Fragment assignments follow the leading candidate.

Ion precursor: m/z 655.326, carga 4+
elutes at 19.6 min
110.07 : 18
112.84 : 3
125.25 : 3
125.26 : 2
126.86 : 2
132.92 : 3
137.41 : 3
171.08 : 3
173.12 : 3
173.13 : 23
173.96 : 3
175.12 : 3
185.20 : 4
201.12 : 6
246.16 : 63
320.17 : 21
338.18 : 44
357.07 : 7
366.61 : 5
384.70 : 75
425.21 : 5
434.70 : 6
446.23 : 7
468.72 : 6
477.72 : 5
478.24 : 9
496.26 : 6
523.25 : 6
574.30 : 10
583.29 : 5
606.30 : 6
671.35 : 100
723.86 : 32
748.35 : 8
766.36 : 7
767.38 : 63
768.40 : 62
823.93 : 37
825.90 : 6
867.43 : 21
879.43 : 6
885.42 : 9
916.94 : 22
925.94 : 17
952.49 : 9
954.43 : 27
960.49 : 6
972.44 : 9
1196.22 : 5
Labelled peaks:
175.12,y1 +R
246.16,y2 +A
446.23,y4 +AE
574.30,y5 +Q
671.35,y6 +P
768.40,y7 +P
384.70,y7 2+
952.49,y9 +PS
723.86,y14 2+
767.38,y15 2+ +S
823.93,y16 2+ +L
867.43,y17 2+ +S
201.12,b2 +SL
338.18,b3 +H
425.21,b4 +S
496.26,b5 +A
583.29,b6 +S
885.42,b9 +SNT
972.44,b10 +S
925.94,b19 2+
320.17,b3-H2O
478.24,b5-H2O
766.36,b8-H2O
954.43,b10-H2O
477.72,b10-H2O 2+
916.94,b19-H2O 2+
173.13,a2
110.07,imm(H)
Top candidate: SLHSASSNTSLSGHRGSPSPPQAEAR (99%)
Modified residues: none; Molecular formula: C106H172N38O40; Calculated monoisotopic mass: 2617.2593 Da; Explained intensity: 88%; Bonds covered: 16 of 25; Protein match: SH3KBP1-binding protein 1 (SHKBP1, Q8TBC3); Location: 631-656; Order taken from the database: S1-L2, S7-T9, G13-S17, P18-S19, A23-E24

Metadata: The sample material stems from Homo sapiens. The experiment used HCD for fragmentation.